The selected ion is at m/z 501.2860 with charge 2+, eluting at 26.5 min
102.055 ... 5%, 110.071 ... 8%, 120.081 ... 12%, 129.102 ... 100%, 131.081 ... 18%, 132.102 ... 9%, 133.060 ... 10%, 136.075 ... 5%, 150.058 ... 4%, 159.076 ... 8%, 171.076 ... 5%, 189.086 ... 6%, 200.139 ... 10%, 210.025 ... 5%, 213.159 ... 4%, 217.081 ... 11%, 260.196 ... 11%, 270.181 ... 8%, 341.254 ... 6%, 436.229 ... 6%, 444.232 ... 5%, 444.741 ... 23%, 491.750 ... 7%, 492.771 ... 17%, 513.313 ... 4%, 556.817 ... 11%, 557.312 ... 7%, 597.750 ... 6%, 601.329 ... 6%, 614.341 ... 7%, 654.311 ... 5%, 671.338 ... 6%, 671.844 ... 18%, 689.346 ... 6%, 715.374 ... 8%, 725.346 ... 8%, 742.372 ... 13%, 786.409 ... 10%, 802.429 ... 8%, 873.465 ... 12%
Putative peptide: KALDENAKL, probability 99%
Modified residues: none | Elemental formula: C43H76N12O15 | Calculated monoisotopic mass: 1000.5553 Da | Error: +2.1 ppm | Explained intensity: 25% | Bonds covered: 6 of 8
Fragment assignments:
* 102.055 = Imm-E
* 132.102 = y1
* 200.139 = b2
* 260.196 = y2
* 492.771 = precursor-NH3^2+
* 654.311 = b6-NH3
* 671.338 = b6
* 689.346 = y6
* 725.346 = b7-NH3
* 742.372 = b7
* 802.429 = y7
* 873.465 = y8

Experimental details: Species: Homo sapiens. Experimental condition: material: prefrontal cortex, sarkosyl-insoluble filament extract; clinical group: FTLD-TDP type C; extract: sarkosyl-insoluble, chymotrypsin digest; fraction: 1. The digesting enzyme was chymotrypsin. Instrument and fragmentation method: Q Exactive Plus, HCD.